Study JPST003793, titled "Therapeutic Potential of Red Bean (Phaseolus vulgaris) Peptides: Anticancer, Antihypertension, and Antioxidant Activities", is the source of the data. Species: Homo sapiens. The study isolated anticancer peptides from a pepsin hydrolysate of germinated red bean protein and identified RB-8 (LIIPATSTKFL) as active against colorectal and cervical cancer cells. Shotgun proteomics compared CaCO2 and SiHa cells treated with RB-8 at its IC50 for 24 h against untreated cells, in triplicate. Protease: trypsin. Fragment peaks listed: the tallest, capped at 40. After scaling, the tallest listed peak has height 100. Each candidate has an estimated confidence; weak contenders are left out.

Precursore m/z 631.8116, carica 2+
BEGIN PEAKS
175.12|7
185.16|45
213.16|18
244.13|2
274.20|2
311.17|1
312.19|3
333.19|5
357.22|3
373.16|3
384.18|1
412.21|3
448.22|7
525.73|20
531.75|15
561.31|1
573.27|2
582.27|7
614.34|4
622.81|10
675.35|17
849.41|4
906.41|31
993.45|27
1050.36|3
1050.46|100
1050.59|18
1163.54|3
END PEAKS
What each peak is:
175.12 y1+
185.16 a2+
213.16 b2+
333.19 y3+
357.22 b4+
448.22 y4+
525.73 y10++
561.31 y5+
573.27 y11-H2O++
582.27 y11++
622.81 precursor-H2O++
675.35 y6+
906.41 y8+
993.45 y9+
1050.46 y10+
1163.54 y11+
Proposed peptide: VIGSGC[+71.0371]NLDSAR (90%)
Observed mass: 1261.609 Da